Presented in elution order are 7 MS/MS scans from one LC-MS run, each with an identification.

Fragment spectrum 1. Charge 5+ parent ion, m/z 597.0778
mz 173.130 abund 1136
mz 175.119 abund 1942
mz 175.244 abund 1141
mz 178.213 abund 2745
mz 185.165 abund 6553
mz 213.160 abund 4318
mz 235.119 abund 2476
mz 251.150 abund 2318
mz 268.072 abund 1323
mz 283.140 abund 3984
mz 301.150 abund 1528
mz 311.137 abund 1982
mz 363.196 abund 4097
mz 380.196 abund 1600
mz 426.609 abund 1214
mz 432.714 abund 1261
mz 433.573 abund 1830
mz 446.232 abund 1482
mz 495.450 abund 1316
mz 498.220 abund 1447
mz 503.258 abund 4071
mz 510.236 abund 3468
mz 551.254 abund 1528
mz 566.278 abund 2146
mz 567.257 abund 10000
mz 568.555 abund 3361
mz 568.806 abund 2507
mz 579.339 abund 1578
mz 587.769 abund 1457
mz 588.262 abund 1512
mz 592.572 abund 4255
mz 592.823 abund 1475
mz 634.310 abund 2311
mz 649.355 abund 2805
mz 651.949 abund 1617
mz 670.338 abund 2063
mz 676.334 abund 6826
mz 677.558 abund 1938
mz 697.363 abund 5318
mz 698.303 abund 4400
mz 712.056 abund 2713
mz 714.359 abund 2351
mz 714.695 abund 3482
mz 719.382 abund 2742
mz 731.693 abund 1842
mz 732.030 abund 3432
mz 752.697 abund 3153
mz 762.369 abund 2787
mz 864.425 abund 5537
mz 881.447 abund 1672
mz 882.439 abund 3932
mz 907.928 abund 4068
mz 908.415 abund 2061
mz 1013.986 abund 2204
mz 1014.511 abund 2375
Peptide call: LVTDVTKKEDSC[Carbamidomethyl]QLGHSAGPC[Carbamidomethyl]MGM[Oxidation]TSR (strong)
Calculated monoisotopic mass: 2980.3511 Da
Measured neutral mass: 2980.353 Da
Order not fixed by the main ion series: L1-V2, T3-G19, P20-C21, T25-S26
Annotation:
- y5, 567.257
- b19+++, 676.334
- a2, 185.165
- y6, 698.303
- b2, 213.160
- y3, 363.196
- y5-CH4SO, 503.258
- y4, 510.236
- b19++, 1013.986
- y1, 175.119

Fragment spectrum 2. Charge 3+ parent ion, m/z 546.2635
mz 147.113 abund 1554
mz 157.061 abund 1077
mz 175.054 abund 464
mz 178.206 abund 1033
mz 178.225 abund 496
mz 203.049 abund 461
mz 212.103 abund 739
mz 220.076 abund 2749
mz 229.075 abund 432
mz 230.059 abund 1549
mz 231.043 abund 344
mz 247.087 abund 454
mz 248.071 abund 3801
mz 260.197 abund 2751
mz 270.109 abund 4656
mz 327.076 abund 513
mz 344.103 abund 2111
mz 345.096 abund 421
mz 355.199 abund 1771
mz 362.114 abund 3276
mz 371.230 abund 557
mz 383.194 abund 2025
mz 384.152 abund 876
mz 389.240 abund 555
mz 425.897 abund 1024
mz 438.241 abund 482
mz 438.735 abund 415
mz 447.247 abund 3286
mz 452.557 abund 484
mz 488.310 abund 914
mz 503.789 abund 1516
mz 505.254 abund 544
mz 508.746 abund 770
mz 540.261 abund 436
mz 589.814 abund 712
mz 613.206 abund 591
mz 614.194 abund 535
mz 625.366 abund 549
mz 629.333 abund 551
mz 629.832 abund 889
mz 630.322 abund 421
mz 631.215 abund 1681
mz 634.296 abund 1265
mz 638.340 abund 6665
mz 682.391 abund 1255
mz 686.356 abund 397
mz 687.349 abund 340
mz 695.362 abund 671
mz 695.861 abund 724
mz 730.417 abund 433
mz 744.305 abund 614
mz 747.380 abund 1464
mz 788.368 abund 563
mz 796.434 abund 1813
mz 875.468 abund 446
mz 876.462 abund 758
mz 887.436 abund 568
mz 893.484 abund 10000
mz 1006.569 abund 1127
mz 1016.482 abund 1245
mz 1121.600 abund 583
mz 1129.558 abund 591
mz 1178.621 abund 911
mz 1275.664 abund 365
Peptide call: C[Carbamidomethyl]SNPGDLPNGHVEIK (very strong)
Calculated monoisotopic mass: 1635.7675 Da
Measured neutral mass: 1635.769 Da
Order not fixed by the main ion series: C1-S2
Annotation:
- y8, 893.484
- y12++, 638.340
- internal PGD, 270.109
- b2, 248.071
- y8++, 447.247
- b3, 362.114
- y2, 260.197
- a2, 220.076
- b3-H2O, 344.103
- internal PGDL, 383.194
- y7, 796.434
- b6, 631.215
- y1, 147.113
- b2-H2O, 230.059
- y9++, 503.789
- internal PNGHVE, 634.296
- y6, 682.391
- y9, 1006.569
- y12+++, 425.897
- y4, 488.310
- y11, 1178.621
- y12-NH3++, 629.832
- internal NPGD, 384.152
- y8-NH3, 876.462
- internal NP, 212.103
- y13++ iso1, 695.861
- y11++, 589.814
- y13++, 695.362
- b7, 744.305
- b6-H2O, 613.206
- y10, 1121.600
- y3-H2O, 371.230
- y3, 389.240
- y12-H2O++, 629.333
- y5, 625.366
- internal PNGHV, 505.254
- b6-NH3, 614.194
- y8-H2O++, 438.241
- y8-H2O, 875.468
- precursor-H2O+++, 540.261
- y8-NH3++, 438.735
- y13-H2O++, 686.356
- y12, 1275.664

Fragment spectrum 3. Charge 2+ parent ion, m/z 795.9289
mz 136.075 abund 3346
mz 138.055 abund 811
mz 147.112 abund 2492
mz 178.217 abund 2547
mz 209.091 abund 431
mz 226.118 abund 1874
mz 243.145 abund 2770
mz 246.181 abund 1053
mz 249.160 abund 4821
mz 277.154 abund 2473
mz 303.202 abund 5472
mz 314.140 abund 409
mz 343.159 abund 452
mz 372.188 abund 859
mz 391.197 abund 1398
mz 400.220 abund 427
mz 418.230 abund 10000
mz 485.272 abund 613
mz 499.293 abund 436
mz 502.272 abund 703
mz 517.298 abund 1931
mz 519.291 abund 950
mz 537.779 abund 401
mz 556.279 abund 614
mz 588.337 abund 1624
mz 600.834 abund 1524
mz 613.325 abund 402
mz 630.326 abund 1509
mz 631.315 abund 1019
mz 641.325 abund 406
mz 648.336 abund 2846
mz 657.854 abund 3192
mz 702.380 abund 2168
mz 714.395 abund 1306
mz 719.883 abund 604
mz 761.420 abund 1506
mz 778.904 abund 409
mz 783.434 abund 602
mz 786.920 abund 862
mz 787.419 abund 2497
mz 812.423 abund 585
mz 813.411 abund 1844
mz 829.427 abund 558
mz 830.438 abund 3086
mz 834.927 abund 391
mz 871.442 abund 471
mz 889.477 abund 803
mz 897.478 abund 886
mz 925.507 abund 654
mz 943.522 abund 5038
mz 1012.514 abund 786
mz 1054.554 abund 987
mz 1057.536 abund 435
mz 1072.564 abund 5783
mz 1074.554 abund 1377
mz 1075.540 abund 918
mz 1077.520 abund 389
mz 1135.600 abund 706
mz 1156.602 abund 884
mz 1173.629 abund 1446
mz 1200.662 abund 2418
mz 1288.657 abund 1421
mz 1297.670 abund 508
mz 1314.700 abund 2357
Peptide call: GAGIKQIYAGDVDVGK (strong)
Calculated monoisotopic mass: 1589.8413 Da
Measured neutral mass: 1589.843 Da
Order not fixed by the main ion series: G1-D11, V14-G15
Annotation:
- y4, 418.230
- y3, 303.202
- Y immonium, 136.075
- precursor-NH3++, 787.419
- y1, 147.112
- y5, 517.298
- b12, 1173.629
- b13, 1288.657
- b11, 1074.554
- b12-NH3, 1156.602
- precursor-H2O++, 786.920
- y8-NH3++, 372.188
- internal AGDV, 343.159
- y5-H2O, 499.293
- b11-NH3, 1057.536
- y4-H2O, 400.220
- b11++, 537.779

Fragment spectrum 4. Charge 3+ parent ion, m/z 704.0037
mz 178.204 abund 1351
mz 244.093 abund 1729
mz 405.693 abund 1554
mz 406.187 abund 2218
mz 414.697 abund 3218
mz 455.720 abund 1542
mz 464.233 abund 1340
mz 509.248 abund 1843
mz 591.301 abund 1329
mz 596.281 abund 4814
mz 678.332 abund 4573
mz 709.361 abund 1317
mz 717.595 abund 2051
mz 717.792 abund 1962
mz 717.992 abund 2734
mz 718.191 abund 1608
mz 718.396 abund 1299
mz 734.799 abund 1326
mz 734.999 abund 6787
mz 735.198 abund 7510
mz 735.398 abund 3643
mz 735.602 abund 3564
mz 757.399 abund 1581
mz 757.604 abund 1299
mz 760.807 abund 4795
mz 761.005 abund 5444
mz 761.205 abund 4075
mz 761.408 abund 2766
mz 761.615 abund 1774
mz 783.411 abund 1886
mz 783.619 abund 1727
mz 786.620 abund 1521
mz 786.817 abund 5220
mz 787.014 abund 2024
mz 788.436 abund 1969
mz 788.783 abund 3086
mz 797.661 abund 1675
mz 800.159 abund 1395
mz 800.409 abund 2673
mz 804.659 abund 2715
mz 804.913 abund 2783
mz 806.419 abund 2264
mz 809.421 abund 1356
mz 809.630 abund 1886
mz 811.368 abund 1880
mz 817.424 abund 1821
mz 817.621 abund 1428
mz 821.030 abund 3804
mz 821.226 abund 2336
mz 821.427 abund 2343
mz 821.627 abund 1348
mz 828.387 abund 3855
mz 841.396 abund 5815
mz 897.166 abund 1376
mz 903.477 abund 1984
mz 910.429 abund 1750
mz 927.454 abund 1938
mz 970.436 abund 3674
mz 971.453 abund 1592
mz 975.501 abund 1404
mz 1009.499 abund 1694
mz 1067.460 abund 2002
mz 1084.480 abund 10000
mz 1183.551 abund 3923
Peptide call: QVKDNENVVNEYSSDLEK (strong)
Calculated monoisotopic mass: 2108.9862 Da
Measured neutral mass: 2108.989 Da
Order not fixed by the main ion series: Q1-N7, S14-K18
Annotation:
- y9, 1084.480
- y7, 841.396
- y6, 678.332
- y10, 1183.551
- b7, 828.387
- y8, 970.436
- b7++, 414.697
- b7-NH3++, 406.187
- y9-NH3, 1067.460
- b8, 927.454
- b8-NH3, 910.429
- b9-NH3, 1009.499
- b7-H2O++, 405.693
- b8-NH3++, 455.720
- b8++, 464.233
- y5, 591.301

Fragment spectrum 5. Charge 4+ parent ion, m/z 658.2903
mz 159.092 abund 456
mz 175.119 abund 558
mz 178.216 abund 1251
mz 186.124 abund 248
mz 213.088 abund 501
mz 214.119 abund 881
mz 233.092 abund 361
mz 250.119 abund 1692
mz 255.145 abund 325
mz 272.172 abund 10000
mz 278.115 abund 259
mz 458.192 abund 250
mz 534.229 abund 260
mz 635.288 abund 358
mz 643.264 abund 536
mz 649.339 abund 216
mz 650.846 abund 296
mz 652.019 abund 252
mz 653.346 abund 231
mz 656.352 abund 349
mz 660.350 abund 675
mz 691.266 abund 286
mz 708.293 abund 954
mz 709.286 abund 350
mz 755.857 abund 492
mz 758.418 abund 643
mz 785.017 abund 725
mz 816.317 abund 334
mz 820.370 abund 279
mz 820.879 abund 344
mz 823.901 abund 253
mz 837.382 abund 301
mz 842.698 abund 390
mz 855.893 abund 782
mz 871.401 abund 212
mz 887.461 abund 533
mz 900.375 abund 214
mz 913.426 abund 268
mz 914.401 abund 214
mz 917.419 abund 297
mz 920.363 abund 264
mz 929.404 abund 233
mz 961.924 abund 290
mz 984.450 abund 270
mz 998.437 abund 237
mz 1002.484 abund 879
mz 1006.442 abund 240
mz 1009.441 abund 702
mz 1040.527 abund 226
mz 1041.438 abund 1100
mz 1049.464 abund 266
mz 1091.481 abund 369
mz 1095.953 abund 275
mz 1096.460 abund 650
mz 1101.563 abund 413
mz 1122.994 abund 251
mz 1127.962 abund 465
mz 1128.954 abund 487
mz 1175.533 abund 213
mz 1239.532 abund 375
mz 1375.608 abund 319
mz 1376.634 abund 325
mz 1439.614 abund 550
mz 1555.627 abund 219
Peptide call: NYC[Carbamidomethyl]RNPDAEIRPWC[Carbamidomethyl]YTM[Oxidation]DPR (strong)
Calculated monoisotopic mass: 2629.1260 Da
Measured neutral mass: 2629.132 Da
Order not fixed by the main ion series: N1-Y2, C3-N5, P6-D7, I10-Y15, M17-D18
Annotation:
- y2, 272.172
- a2, 250.119
- b5, 708.293
- y13++, 855.893
- y18+++, 785.017
- y1, 175.119
- internal PD, 213.088
- y11++, 755.857
- W immonium, 159.092
- y5, 635.288
- y12++ iso1, 820.879
- y2-NH3, 255.145
- y15++, 961.924
- b5-NH3, 691.266
- y12++, 820.370
- b7, 920.363
- y4, 534.229
- b2, 278.115
- b15++, 998.437

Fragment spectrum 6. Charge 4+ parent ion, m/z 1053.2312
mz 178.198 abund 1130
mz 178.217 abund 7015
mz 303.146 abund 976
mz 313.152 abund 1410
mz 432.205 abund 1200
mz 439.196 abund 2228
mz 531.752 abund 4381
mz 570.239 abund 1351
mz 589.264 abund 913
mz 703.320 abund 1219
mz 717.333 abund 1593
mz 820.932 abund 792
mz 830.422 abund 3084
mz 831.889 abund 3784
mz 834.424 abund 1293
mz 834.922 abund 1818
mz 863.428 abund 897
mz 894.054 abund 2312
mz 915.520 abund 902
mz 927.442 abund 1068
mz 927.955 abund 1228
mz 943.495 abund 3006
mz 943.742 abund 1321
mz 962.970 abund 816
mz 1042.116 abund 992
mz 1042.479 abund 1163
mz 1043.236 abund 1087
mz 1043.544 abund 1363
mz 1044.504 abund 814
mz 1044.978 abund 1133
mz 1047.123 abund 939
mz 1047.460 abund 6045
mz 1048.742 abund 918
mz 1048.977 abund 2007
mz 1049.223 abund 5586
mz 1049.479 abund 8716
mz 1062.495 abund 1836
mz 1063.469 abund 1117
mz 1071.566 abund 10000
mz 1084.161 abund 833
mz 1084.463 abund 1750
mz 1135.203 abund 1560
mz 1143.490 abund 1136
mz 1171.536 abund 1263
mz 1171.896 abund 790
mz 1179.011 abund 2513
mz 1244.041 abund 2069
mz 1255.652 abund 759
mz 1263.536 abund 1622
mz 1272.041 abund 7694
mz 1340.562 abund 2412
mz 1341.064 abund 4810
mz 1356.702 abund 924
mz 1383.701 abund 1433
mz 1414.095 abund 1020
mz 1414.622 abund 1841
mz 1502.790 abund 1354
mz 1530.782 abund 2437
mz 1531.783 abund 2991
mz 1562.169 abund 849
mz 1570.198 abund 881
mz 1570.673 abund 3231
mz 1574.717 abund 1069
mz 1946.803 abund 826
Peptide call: YRYAYLLQPSQFHGEAC[Carbamidomethyl]NFSDKEVEDC[Carbamidomethyl]VTNRPC[Carbamidomethyl]R (strong)
Calculated monoisotopic mass: 4208.8891 Da
From protein: Complement component C8 beta chain (EGK_00817, G7MH97)
Position in protein: 84-117
Measured neutral mass: 4208.896 Da
Order not fixed by the main ion series: Y1-Y5, P9-S10, G14-E15, N18-D21, K22-E23, V24-E25, C27-R31, P32-R34
Annotation:
- b8, 1071.566
- precursor-NH3++++ iso2, 1049.479
- y21++, 1272.041
- precursor-NH3++++ iso1, 1049.223
- y22++ iso1, 1341.064
- y8++, 531.752
- y13++, 831.889
- b6, 830.422
- b7, 943.495
- b12 iso1, 1531.783
- y19++, 1179.011
- b12, 1530.782
- y22++, 1340.562
- y22+++, 894.054
- precursor-NH3++++, 1048.977
- y8, 1062.495
- b13++ iso1, 834.922
- y21-NH3++, 1263.536
- b5, 717.333
- b11, 1383.701
- internal QPS, 313.152
- a12, 1502.790
- b13++, 834.424
- y11++, 703.320
- y3, 432.205
- y18++, 1143.490
- y17++, 1063.469
- b26++, 1574.717
- b15++, 927.442
- y23++, 1414.095
- b2-NH3, 303.146
- y26+++, 1047.123
- precursor-H2O++++, 1048.742
- y9++, 589.264
- y26++, 1570.198
- b16++, 962.970
- b10, 1255.652

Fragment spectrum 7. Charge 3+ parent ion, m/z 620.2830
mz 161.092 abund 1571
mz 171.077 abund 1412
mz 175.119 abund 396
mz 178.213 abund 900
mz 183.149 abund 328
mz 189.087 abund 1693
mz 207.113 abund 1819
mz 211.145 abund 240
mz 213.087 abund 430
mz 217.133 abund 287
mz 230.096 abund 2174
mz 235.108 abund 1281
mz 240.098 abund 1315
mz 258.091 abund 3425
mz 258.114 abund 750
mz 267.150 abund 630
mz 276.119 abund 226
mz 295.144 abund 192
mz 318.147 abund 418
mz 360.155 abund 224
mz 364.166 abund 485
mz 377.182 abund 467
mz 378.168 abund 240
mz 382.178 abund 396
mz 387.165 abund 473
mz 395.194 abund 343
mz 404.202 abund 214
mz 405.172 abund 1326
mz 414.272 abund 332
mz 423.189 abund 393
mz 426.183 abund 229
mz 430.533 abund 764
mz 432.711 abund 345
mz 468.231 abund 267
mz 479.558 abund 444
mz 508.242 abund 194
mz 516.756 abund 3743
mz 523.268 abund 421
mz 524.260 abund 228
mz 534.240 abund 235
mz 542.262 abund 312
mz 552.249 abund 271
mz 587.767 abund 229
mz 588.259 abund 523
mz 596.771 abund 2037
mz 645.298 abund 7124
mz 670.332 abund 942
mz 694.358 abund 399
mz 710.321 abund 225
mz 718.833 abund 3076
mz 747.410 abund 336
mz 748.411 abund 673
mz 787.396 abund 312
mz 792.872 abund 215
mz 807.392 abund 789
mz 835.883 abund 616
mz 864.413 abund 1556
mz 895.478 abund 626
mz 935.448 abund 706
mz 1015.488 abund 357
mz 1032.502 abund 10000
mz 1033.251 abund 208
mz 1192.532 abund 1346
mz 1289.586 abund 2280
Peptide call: STSFFPC[Carbamidomethyl]PAGHFNSFR (very strong)
Calculated monoisotopic mass: 1857.8257 Da
Measured neutral mass: 1857.827 Da
Order not fixed by the main ion series: S1-T2, N13-F15
Annotation:
- y9, 1032.502
- y11++, 645.298
- y9++, 516.756
- internal PC[Carbamidomethyl], 258.091
- y12++, 718.833
- y11, 1289.586
- internal PC[Carbamidomethyl]-CO, 230.096
- y10++, 596.771
- internal SF-CO, 207.113
- b2, 189.087
- a2, 161.092
- y7, 864.413
- b2-H2O, 171.077
- y10, 1192.532
- internal SF, 235.108
- y5, 670.332
- y6, 807.392
- y8, 935.448
- internal FF-CO, 267.150
- y14++, 835.883
- y10-NH3++, 588.259
- internal SFF-H2O, 364.166
- y4, 523.268
- y1, 175.119
- internal SFF, 382.178
- b4, 423.189
- y7++, 432.711
- y6-H2O++, 395.194
- b5-H2O, 552.249
- y8++, 468.231
- internal PC[Carbamidomethyl]PA, 426.183
- y10-H2O++, 587.767
- b3, 276.119
- y12-NH3++, 710.321
- y6++, 404.202
- y9-NH3++, 508.242
- internal FF, 295.144

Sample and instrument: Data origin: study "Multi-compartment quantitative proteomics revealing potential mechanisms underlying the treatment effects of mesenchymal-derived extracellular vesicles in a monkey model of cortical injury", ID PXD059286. Sample species: Macaca mulatta. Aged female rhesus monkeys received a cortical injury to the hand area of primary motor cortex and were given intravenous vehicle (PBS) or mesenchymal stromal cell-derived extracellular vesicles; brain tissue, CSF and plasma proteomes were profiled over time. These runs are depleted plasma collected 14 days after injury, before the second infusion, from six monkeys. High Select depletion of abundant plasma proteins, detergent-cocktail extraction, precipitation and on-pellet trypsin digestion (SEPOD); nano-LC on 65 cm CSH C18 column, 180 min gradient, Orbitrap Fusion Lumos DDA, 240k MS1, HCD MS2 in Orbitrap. Experimental condition: material: depleted plasma; health: cortical injury of primary motor cortex; time: 14 days after injury (before second infusion). The proteins underwent trypsin digestion. Instrument: Orbitrap Fusion Lumos (fragmentation by HCD).